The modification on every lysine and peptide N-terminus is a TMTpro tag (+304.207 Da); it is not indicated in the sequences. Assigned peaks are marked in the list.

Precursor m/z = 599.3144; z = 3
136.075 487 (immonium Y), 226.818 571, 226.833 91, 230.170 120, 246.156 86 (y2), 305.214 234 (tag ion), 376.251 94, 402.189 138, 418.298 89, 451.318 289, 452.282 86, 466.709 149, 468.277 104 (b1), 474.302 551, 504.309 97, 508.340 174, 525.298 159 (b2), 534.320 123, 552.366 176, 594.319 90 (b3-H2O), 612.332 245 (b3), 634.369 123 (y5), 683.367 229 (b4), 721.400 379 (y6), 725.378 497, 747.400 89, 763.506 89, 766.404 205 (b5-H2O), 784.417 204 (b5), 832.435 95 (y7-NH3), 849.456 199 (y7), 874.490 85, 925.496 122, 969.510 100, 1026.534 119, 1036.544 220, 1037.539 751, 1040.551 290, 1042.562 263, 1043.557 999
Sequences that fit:
1) YGSATYQSQFLAR	firm, 99%
PTMs: only the fixed ones; Calculated mass: 1794.9225 Da; Precursor error: -0.6 ppm; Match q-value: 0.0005

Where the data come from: Sample origin: Bdellovibrio bacteriovorus HD100. The sample: strain: HD100 and K-12 MG1655; material: cell pellet; genotype: wild type; medium: Ca/HEPES buffer. Proteins were digested with trypsin. Measurements were performed with Orbitrap Fusion Lumos as the instrument.